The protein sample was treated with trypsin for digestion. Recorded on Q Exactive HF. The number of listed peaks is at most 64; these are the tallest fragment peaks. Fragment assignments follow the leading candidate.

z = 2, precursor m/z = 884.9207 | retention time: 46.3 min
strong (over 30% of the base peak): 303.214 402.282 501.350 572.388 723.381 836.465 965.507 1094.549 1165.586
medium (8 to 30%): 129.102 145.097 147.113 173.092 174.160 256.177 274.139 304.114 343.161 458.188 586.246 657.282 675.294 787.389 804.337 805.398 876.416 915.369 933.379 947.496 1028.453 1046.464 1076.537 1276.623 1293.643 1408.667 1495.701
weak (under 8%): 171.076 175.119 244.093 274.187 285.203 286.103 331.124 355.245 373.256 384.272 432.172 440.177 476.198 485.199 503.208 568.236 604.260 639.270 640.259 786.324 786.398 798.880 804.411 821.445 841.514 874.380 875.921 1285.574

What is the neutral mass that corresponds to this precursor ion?
Result 1767.827 Da; calc: (m/z − 1.00728) × 2.

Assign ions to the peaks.
y6 at 723.381, y2 at 303.214, y3 at 402.282, y4 at 501.350, y10 at 1165.586, y9 at 1094.549, y5 at 572.388, y8 at 965.507, y7 at 836.465, b2 at 173.092, b7-18 at 657.282, b6-18 at 586.246, b5-18 at 458.188, b7 at 675.294, b9 at 933.379, b9-18 at 915.369, b10 at 1046.464, y9-18 at 1076.537, y1-18 at 129.102, y11-17 at 1276.623, y8-18 at 947.496, b4-18 at 343.161, y1 at 147.113, a2 at 145.097, y11 at 1293.643, y13 at 1495.701, y12 at 1408.667, internal VR at 256.177, b10-18 at 1028.453, internal TSD at 304.114, prec-17(2+) at 876.416, b8 at 804.337, b3 at 274.139, b8-18 at 786.324, b6 at 604.260, internal TSD-18 at 286.103, b5 at 476.198, y14(2+) at 798.880, internal TSDQ at 432.172, internal VVR at 355.245, prec-18(2+) at 875.921, internal DQ at 244.093, y2-18 at 285.203, internal SDQ at 331.124, y3-18 at 384.272

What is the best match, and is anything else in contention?
* TATSDQAEEIC[Trioxidation]AVVRK (0.90)

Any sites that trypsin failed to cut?
1, C-terminal to R15.